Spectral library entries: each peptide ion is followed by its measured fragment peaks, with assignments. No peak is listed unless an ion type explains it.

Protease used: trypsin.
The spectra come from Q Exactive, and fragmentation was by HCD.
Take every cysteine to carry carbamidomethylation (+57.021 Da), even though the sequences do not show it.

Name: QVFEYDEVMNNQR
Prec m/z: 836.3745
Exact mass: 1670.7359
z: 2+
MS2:
'120.081' '80' <immonium F>; '136.075' '43' <immonium Y>; '175.118' '63' <y1>
'200.139' '78' <a2>; '210.123' '22' <b2-18>; '228.133' '58' <b2>
'277.117' '53' <internal FE>; '358.173' '38' <b3-17>; '375.200' '16' <b3>
'417.219' '21' <y3>; '486.238' '15' <b4-18>; '487.217' '27' <b4-17>
'531.266' '35' <y4>; '662.300' '71' <y5>; '761.368' '40' <y6>
'827.362' '94' <parent-18^2>; '890.409' '46' <y7>; '1005.437' '83' <y8>
'1168.500' '83' <y9>; '1297.543' '40' <y10>; '1341.571' '20' <a11>
'1369.560' '30' <b11>; '1444.607' '100' <y11>
END
Conf.: very high

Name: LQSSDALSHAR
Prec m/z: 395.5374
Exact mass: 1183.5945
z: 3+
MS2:
'84.045' '14' <immonium Q-17>; '86.097' '100' <immonium L/I>; '101.071' '7' <immonium Q>
'175.118' '21' <y1>; '225.123' '7' <b2-17>; '246.154' '6' <y2>
'290.096' '6' <internal SSD>; '327.687' '8' <y6^2>; '383.213' '7' <y3>
'470.245' '29' <y4>; '472.228' '10' <y9^2>; '527.751' '14' <y10-17^2>
'583.328' '13' <y5>; '654.363' '8' <y6>; '769.391' '8' <y7>
END
Conf.: very high

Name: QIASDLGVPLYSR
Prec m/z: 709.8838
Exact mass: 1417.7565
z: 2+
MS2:
'101.071' '4' <a1>; '131.081' '3' <internal AS-28>; '136.075' '11' <immonium Y>
'141.065' '3' <internal AS-18>; '157.133' '4' <internal IA-28>; '159.076' '3' <internal AS>
'175.118' '10' <y1>; '183.148' '5' <internal PL-28>; '185.128' '3' <internal IA>
'197.127' '3' <internal VP>; '201.122' '7' <internal DL-28>; '211.143' '3' <internal PL>
'229.117' '3' <internal DL>; '256.092' '7' <internal ASD-18>; '262.150' '5' <y2>
'272.157' '3' <internal IAS>; '274.102' '7' <internal ASD>; '296.159' '21' <b3-17>
'373.170' '9' <internal SDLG>; '383.190' '8' <b4-17>; '425.211' '4' <y3>
'498.217' '28' <b5-17>; '611.299' '11' <b6-17>; '635.348' '100' <y5>
'668.321' '25' <b7-17>; '767.391' '3' <b8-17>; '791.438' '43' <y7>
'904.520' '10' <y8>; '1019.544' '6' <y9>
END
Conf.: very high